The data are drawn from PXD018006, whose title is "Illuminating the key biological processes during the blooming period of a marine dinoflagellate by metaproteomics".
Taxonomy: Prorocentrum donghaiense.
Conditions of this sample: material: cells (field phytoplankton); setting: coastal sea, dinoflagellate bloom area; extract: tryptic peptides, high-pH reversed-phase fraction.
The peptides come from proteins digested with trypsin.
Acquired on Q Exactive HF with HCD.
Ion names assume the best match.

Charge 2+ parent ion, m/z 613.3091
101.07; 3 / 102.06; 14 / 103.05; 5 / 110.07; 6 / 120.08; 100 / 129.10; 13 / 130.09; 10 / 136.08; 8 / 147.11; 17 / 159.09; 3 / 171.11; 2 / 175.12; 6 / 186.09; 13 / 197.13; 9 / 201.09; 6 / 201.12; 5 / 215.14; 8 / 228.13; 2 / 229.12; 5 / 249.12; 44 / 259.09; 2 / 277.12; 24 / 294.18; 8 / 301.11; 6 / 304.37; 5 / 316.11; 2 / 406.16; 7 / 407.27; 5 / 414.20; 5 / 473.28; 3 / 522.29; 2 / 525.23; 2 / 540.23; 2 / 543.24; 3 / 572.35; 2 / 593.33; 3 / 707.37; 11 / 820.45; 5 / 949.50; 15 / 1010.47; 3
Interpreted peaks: y1 +K at 147.11 | y2 +F at 294.18 | y3 +L at 407.27 | y4 +D at 522.29 | y5 +A at 593.33 | y6 +N at 707.37 | y7 +I at 820.45 | y8 +E at 949.50 | b2 +FE at 277.12 | b3 +E at 406.16 | y1-H2O at 129.10 | y1-NH3 at 130.09 | a2 at 249.12 | internal DL-CO at 201.12 | internal IN at 228.13 | internal DL at 229.12 | internal EE at 259.09 | internal NAD at 301.11 | internal INAD at 414.20 | imm. E at 102.06 | imm. F at 120.08
Suggested sequence: FEEINADLFK
Match confidence: 99%
Bond coverage: 8 of 9
Neutral mass: 1224.604 Da